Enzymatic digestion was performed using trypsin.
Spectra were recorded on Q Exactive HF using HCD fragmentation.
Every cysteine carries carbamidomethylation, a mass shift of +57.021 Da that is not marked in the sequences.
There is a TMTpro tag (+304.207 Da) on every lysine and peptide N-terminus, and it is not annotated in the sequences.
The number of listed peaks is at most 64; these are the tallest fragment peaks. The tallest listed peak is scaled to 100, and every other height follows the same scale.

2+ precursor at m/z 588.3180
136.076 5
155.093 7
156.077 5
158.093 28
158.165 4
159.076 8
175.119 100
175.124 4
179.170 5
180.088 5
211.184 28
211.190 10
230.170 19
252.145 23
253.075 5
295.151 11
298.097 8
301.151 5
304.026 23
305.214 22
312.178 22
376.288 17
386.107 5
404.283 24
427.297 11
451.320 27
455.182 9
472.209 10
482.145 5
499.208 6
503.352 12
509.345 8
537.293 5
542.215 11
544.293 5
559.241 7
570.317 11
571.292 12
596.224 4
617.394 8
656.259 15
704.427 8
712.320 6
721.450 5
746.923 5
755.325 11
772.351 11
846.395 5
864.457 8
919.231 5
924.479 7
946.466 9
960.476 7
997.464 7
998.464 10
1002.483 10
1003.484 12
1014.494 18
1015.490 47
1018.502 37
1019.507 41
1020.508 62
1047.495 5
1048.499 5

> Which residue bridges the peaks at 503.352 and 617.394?
With a residue mass of 114.043, asparagine (N) matches the gap of 114.042.

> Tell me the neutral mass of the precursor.
Computed: 1174.621 Da. Method: (m/z − 1.00728) × 2.

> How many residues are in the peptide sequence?
7 residues in total.

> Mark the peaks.
y1-NH3 = 158.093, y1 = 175.119, y2-NH3 = 295.151, VNS internal = 301.151, whole tag = 305.214, y2 = 312.178, a1 = 376.288, b1 = 404.283, y3-NH3 = 455.182, y3 = 472.209, b2 = 503.352, y4-NH3 = 542.215, y4 = 559.241, b3 = 617.394, y5-NH3 = 656.259, b4 = 704.427, y6-NH3 = 755.325, y6 = 772.351, b5 = 864.457

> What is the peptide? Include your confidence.
1) VVNSCHR - 0.99

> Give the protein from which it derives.
T-complex protein 1 subunit epsilon (Cct5, Q68FQ0), residues 177 to 183; the same sequence is also encoded elsewhere (other genes: 1).

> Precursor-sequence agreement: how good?
Theoretical m/z = 588.3174, thus error = +1.1 ppm.

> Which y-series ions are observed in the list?
y1, y2, y3, y4 and y6.

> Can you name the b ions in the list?
b1, b2, b3, b4 and b5.